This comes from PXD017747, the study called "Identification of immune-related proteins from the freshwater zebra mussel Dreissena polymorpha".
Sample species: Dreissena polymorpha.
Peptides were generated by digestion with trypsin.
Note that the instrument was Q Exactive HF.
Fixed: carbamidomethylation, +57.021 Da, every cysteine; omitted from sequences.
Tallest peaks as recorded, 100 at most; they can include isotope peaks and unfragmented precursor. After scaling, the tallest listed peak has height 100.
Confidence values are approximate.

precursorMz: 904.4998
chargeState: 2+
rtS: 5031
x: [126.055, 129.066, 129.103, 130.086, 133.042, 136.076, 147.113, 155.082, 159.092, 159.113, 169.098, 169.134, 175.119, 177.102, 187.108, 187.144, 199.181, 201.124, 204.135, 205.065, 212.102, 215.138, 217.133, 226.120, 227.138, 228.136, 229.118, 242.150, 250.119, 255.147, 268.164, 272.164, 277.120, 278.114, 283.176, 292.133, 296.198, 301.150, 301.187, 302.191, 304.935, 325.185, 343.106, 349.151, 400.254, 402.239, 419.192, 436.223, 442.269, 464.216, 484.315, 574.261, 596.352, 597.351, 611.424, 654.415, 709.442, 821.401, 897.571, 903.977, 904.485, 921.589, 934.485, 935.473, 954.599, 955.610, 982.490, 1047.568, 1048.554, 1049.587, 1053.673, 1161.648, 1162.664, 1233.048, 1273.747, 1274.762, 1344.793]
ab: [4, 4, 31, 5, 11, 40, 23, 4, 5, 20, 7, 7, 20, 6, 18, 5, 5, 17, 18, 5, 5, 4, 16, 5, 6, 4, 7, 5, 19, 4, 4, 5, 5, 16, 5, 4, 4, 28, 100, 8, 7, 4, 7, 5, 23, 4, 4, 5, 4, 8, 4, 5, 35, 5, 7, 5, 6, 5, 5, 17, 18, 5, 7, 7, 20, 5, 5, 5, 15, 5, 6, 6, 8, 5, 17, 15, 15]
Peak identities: y1 +K 147.113, y2 +G 204.135, y3 +P 301.187, y4 +V 400.254, y9 897.571, y10 +G 954.599, y11 +V 1053.673, y13 +GY 1273.747, y14 +A 1344.793, b2 +SV 187.108, b3 +N 301.150, b4 +Y 464.216, y1-H2O 129.103, y1-NH3 130.086, y3-H2O 283.176, b2-H2O 169.098, b6-H2O 574.261, a2 159.113, a4 436.223, int AG 129.066, int PG 155.082, int LT-CO 187.144, int LT 215.138, int NY-CO 250.119, int NY 278.114, int NYA 349.151, immonium Y 136.076, y3 13C 302.191, y10 13C 955.610
Putative IDs:
1. SVNYAGYVGILTGIVPGK	very high, 99%
Modified residues: none | Molecular formula: C84H134N20O24 | Calculated mass: 1806.9880 Da | Matched intensity: 56% | Bonds covered: 11 of 17 | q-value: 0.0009 | Measured neutral mass: 1806.985 Da